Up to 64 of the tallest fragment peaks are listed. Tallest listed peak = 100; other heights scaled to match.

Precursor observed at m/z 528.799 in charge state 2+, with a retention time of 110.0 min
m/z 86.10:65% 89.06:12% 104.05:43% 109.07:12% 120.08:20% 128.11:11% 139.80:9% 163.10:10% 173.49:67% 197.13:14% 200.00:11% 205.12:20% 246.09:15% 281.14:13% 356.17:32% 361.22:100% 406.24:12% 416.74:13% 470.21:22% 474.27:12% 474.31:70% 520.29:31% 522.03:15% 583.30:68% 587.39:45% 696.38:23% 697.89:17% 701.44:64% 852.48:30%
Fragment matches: y2 at 205.12 | y3 at 361.22 | y4 at 474.31 | y5 at 587.39 | y6 at 701.44 | y7²⁺ at 416.74 | b3 at 356.17 | b4 at 470.21 | b5 at 583.30 | b6 at 696.38 | b7 at 852.48 | a2 at 197.13 | p-NH3²⁺ at 520.29 | int. MN at 246.09 | immonium L/I at 86.10 | immonium M at 104.05
Peptide matches:
1. (pyro)-QLMNLIRSV (99%)
Modified residues: cyclisation to pyroglutamate on the N-terminus
Chemical formula: C46H81N13O13S
Calculated mass: 1055.5798 Da
Matched intensity: 75%
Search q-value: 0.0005
Protein match: Immediate early response 3-interacting protein 1 (IER3IP1, Q9Y5U9)
Position in protein: 51-59
Protein's organism: Homo sapiens
Observed mass: 1055.583 Da

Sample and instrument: The sample under study is from Homo sapiens. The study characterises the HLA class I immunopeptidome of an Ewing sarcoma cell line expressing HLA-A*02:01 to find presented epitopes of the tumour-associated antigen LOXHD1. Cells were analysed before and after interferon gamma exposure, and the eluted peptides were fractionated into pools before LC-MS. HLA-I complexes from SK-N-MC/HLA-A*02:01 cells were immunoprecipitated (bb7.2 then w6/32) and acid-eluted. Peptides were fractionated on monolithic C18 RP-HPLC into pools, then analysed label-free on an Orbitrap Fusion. Sample details: run type: fraction series; strain: SK-N-MC expressing HLA-A*02:01; material: cells; health: Ewing sarcoma; treatment: untreated; extract: HLA class I peptides (bb7.2 immunoprecipitation); fraction: 9. No protease step here; the peptides were measured undigested. The data come from Orbitrap Fusion.